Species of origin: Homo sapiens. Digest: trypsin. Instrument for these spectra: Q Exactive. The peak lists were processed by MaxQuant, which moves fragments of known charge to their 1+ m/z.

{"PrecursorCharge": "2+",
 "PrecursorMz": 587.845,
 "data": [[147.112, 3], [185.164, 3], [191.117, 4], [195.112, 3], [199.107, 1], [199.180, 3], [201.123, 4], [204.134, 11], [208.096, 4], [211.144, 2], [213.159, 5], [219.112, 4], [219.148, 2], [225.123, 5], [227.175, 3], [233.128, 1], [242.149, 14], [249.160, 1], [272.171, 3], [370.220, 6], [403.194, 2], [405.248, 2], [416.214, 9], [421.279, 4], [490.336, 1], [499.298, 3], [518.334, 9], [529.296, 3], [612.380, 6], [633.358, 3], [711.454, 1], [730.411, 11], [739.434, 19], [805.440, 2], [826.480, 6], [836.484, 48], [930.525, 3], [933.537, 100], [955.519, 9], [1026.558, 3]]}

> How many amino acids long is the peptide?
11 residues.

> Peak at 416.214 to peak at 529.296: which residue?
The step is 113.082; leucine or isoleucine (L/I) has residue mass 113.084 and matches it.

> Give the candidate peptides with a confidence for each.
LQPPPLLPDGK - very high

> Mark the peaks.
933.537 is y9 | 836.484 is y8 | 739.434 is y7 | 242.149 is b2 | 204.134 is y2 | 518.334 is int. PPPLL | 416.214 is y4 | 370.220 is y7^2 | 225.123 is b2-NH3 | 421.279 is int. PPLL | 633.358 is int. PPLLPD | 195.112 is int. PP | 529.296 is y5 | 147.112 is y1 | 227.175 is int. LL | 199.180 is int. LL-CO | 405.248 is int. PPPL | 211.144 is int. PL

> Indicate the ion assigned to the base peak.
m/z 933.537: y9, the last 9 residues (PPPLLPDGK), charge 1+.

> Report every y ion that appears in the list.
y1, y2, y4, y5, y7, y8 and y9.